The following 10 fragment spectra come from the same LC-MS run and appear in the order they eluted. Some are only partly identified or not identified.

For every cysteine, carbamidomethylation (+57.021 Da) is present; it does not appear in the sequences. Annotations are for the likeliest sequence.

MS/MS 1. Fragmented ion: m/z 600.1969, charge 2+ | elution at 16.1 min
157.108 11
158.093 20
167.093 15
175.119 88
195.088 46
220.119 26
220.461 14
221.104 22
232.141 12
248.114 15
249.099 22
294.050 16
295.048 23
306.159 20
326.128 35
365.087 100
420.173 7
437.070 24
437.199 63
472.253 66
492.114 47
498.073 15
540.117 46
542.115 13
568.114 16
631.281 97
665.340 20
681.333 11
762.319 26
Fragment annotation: no ion series assigned
Possible sequences: unidentified

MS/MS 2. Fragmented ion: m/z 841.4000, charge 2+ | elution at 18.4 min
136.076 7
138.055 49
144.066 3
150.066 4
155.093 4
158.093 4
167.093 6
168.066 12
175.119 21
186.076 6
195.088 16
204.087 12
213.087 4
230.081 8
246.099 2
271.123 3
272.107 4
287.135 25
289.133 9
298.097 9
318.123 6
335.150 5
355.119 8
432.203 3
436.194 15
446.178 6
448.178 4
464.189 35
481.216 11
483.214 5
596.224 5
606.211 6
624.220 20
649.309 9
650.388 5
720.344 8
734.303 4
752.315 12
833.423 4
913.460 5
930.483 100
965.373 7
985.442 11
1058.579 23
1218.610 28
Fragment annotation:
m/z 175.119: y1+ +R
m/z 335.150: y2+ +C
m/z 649.309: y5+ +SQV
m/z 720.344: y6+ +A
m/z 833.423: y7+ +L
m/z 930.483: y8+ +P
m/z 1058.579: y9+ +K
m/z 1218.610: y10+ +C
m/z 464.189: b5+
m/z 624.220: b6+ +C
m/z 752.315: b7+ +K
m/z 158.093: y1-NH3+
m/z 318.123: y2-NH3+
m/z 913.460: y8-NH3+
m/z 446.178: b5-H2O+
m/z 606.211: b6-H2O+
m/z 734.303: b7-H2O+
m/z 436.194: a5+
m/z 596.224: a6+
m/z 167.093: internal-GH-CO
m/z 195.088: internal-GH
m/z 213.087: internal-PD
m/z 287.135: internal-ASQ
m/z 289.133: internal-CK
m/z 298.097: internal-HC
m/z 355.119: internal-GHC
m/z 483.214: internal-GHCK
Possible sequences:
1. GPDGHCKPLASQVCR, near certain

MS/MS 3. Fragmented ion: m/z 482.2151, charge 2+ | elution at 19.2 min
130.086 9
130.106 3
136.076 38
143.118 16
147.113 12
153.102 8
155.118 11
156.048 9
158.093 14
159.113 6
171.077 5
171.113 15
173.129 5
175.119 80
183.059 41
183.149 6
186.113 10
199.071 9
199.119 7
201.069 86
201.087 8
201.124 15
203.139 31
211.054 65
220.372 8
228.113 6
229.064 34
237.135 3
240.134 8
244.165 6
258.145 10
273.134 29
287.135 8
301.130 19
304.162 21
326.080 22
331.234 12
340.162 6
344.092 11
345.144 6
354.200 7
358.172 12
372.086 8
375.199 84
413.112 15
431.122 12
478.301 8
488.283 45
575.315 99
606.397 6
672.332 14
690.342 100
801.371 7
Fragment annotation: no ion series assigned
Possible sequences: unknown

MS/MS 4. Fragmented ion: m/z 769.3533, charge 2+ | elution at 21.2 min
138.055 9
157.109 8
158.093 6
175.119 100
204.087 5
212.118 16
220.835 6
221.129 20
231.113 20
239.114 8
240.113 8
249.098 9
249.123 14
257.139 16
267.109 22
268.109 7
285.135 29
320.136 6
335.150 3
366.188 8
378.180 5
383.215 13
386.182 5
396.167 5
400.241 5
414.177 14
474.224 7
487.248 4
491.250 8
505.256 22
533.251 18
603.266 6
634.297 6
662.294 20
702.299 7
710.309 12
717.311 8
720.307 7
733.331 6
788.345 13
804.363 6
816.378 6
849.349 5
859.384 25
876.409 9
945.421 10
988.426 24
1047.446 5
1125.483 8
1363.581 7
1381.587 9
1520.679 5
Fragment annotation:
m/z 175.119: y1+ +R
m/z 491.250: y3+ +CR
m/z 876.409: y7+
m/z 249.123: b2+ +FT
m/z 533.251: b4+ +FH
m/z 662.294: b5+ +E
m/z 733.331: b6+ +A
m/z 804.363: b7+ +A
m/z 1047.446: b9+ +NE
m/z 1363.581: b11+ +CR
m/z 157.109: y1-H2O+
m/z 158.093: y1-NH3+
m/z 474.224: y3-NH3+
m/z 603.266: y4-NH3+
m/z 717.311: y5-NH3+
m/z 788.345: y6-NH3+
m/z 859.384: y7-NH3+
m/z 988.426: y8-NH3+
m/z 1125.483: y9-NH3+
m/z 231.113: b2-H2O+
m/z 378.180: b3-H2O+
m/z 221.129: a2+
m/z 505.256: a4+
m/z 634.297: a5+
m/z 239.114: internal-HE-CO
m/z 249.098: internal-HE-H2O
m/z 257.139: internal-FH-CO
m/z 267.109: internal-HE
m/z 285.135: internal-FH
m/z 386.182: internal-TFH
m/z 396.167: internal-FHE-H2O
m/z 414.177: internal-FHE
Possible sequences:
1. FTFHEAANECRR, near certain

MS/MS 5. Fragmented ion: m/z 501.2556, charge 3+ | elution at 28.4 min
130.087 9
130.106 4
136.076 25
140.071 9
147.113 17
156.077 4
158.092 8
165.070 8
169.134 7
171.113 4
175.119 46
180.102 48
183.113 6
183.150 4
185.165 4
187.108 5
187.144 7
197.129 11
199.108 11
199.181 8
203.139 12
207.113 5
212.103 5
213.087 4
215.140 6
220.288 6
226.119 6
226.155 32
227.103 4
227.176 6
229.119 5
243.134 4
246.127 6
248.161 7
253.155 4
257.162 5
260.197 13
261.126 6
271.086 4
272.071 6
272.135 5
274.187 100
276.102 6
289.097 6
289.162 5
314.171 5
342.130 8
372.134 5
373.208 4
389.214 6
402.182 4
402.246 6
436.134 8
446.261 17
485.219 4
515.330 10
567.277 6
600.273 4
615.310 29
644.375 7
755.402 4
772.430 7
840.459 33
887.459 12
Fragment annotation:
m/z 175.119: y1+ +R
m/z 274.187: y2+ +V
m/z 389.214: y3+ +D
m/z 615.310: y5+ +PE
m/z 840.459: y7+ +PK
m/z 261.126: b2+ +IM[Oxidation]
m/z 158.092: y1-NH3+
m/z 257.162: y2-NH3+
m/z 197.129: b2-CH4SO+
m/z 485.219: b4-CH4SO+
m/z 342.130: internal-PED
m/z 402.182: internal-QCL
m/z 436.134: internal-M[Oxidation]QC
m/z 567.277: internal-PKPED
Possible sequences:
1. IM[Oxidation]QCLPKPEDVR, near certain
Likely co-fragmented peptide: IDQELINR [z=2] - b2+ 229.119, y2+ 289.162, y3+ 402.246, y4+ 515.330, y5+ 644.375, y6+ 772.430, y7+ 887.459

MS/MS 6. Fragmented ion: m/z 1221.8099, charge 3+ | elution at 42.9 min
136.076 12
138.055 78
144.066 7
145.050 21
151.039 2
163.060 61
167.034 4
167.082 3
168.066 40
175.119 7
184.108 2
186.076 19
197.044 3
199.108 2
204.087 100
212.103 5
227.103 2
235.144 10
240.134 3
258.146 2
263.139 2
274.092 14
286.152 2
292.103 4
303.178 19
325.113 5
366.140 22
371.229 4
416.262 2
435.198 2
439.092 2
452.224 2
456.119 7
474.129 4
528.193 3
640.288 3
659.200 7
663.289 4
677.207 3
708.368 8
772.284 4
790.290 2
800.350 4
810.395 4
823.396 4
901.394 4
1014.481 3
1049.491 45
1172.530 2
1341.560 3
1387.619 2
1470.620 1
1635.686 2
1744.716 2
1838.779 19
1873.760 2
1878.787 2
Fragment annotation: no ion series assigned
Possible sequences: none found

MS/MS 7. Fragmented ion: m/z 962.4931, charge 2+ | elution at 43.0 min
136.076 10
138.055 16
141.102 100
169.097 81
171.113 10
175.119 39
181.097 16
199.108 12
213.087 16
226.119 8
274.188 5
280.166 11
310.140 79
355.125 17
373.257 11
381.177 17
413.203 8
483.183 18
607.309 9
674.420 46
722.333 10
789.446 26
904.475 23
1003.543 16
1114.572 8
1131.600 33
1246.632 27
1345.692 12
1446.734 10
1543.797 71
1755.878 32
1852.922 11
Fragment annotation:
m/z 175.119: y1+ +R
m/z 274.188: y2+ +V
m/z 373.257: y3+ +V
m/z 1755.878: y16+
m/z 1852.922: y17+ +P
m/z 169.097: b2+ +AP
m/z 226.119: b3+ +G
m/z 141.102: a2+
m/z 136.076: immonium Y
Possible sequences:
1. APGSAGHYELPWGIDVVR, toss-up

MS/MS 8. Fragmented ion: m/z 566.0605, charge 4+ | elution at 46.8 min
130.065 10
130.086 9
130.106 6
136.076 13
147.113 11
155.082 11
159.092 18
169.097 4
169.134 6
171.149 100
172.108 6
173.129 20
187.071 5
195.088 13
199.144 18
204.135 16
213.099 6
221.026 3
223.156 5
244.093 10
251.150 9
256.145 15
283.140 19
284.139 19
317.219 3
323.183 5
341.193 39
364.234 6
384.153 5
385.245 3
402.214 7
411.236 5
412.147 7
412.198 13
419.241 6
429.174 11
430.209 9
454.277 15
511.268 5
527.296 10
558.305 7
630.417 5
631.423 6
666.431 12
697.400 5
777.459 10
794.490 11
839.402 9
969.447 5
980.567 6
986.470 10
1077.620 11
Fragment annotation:
m/z 147.113: y1+ +K
m/z 204.135: y2+ +G
m/z 341.193: y3+ +H
m/z 454.277: y4+ +L
m/z 666.431: y6+ +VL
m/z 794.490: y7+ +Q
m/z 980.567: y8+ +W
m/z 1077.620: y9+ +P
m/z 199.144: b2+ +VV
m/z 130.086: y1-NH3+
m/z 323.183: y3-H2O+
m/z 777.459: y7-NH3+
m/z 171.149: a2+
m/z 155.082: internal-PG
m/z 187.071: internal-GE
m/z 195.088: internal-HG
m/z 223.156: internal-LH-CO
m/z 244.093: internal-EN
m/z 251.150: internal-LH
m/z 256.145: internal-PW-CO
m/z 283.140: internal-PGQ
m/z 284.139: internal-PW
m/z 364.234: internal-LLH
m/z 411.236: internal-NAKP
m/z 412.198: internal-PWQ
m/z 430.209: internal-PGQF
m/z 511.268: internal-PWQV
m/z 527.296: internal-WQVL
m/z 159.092: immonium W
Possible sequences:
1. VVGGENAKPGQFPWQVLLHGK, very likely

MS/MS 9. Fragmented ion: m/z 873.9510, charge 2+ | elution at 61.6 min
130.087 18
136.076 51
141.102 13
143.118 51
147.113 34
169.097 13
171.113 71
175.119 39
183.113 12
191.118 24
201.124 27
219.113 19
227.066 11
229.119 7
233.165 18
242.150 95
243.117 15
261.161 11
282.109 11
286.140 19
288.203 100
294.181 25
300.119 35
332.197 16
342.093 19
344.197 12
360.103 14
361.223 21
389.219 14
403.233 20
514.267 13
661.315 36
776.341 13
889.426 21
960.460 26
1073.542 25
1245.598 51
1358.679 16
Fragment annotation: no ion series assigned
Possible sequences: no reliable match

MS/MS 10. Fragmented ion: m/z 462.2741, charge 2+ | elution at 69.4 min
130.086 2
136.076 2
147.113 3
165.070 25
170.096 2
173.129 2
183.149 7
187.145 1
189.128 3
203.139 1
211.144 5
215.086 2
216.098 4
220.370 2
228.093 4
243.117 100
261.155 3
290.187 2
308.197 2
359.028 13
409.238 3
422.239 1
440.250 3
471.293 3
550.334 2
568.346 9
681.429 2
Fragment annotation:
m/z 147.113: y1+ +K
m/z 422.239: y3+ +M[Oxidation]K
m/z 550.334: y4+ +K
m/z 211.144: b2+ +LP
m/z 130.086: y1-NH3+
m/z 183.149: a2+
m/z 136.076: immonium Y
Possible sequences:
1. LPYKM[Oxidation]KK, likely

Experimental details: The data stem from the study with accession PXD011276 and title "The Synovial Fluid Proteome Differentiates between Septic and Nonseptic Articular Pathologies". Organism: Equus caballus. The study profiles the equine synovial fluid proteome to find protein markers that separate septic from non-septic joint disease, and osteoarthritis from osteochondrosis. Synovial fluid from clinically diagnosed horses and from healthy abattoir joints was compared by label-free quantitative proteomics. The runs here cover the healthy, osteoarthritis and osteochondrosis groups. The sample: material: synovial fluid; health: osteoarthritis; extract: ProteoMiner low-abundance protein enrichment, on-bead tryptic digest. The digesting enzyme was trypsin. The instrument used was Q Exactive.